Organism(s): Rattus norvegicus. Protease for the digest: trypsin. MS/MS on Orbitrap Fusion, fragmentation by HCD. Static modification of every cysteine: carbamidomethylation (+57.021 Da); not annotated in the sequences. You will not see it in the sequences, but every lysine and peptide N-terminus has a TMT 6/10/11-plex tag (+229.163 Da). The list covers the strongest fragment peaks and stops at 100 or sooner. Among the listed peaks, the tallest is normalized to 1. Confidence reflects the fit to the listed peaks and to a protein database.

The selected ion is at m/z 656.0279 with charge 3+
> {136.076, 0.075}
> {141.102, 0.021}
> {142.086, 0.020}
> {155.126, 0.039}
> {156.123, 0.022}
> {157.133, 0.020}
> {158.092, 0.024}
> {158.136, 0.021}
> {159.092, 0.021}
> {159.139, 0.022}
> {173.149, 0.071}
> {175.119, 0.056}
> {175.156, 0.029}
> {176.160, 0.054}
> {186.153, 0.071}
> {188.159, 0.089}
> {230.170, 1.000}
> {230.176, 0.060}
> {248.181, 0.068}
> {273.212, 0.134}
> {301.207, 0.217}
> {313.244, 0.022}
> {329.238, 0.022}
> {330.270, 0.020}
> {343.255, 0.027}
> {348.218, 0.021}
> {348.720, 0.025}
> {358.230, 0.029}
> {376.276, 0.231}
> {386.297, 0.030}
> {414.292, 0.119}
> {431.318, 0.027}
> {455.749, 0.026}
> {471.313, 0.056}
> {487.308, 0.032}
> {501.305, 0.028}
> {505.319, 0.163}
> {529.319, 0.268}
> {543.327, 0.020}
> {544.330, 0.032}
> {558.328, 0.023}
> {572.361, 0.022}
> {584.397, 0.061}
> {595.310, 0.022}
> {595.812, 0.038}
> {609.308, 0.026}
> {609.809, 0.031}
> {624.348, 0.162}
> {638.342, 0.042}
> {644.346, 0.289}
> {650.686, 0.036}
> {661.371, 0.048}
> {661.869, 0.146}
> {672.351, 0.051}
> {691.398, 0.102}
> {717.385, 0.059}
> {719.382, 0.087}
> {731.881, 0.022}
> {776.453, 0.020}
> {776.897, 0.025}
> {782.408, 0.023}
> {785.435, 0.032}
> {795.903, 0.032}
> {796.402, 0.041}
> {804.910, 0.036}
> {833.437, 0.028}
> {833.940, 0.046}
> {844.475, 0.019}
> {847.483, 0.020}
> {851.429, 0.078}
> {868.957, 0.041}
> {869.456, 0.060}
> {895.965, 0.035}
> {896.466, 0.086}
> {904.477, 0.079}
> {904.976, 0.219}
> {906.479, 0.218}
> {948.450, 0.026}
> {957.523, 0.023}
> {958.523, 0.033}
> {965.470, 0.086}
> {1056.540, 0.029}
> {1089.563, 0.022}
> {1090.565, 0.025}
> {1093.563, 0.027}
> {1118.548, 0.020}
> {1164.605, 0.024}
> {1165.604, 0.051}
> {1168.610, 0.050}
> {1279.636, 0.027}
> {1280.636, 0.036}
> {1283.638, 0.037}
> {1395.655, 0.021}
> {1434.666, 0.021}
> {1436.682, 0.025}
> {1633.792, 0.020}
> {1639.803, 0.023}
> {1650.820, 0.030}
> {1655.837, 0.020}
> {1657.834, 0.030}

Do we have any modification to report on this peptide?
No, nothing to report.

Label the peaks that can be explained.
y(1) +K = 376.276, y(2) +E = 505.319, y(3) +W = 691.398, y(4) +C = 851.429, y(5) +N = 965.470, y(6) 2+ +K = 661.869, y(7) 2+ +D = 719.382, y(8) 2+ +D = 776.897, y(9) 2+ +L = 833.437, b(1) +A = 301.207, b(2) +L = 414.292, b(3) +D = 529.319, b(4) +D = 644.346, b(5) 2+ +K = 501.305, b(6) 2+ +N = 558.328, b(7) 2+ +C = 638.342, b(9) 2+ +WE = 795.903, y(2)-H2O = 487.308, y(5)-NH3 = 948.450, a(1) = 273.212, a(2) = 386.297, imm. W = 159.092, cleaved tag = 230.170, b(9) 2+ isotope = 796.402, y(9) 2+ isotope = 833.940

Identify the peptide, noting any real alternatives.
ALDDKNCWEK (confident)

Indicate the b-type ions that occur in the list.
b1, b2, b3, b4, b5, b6, b7 and b9.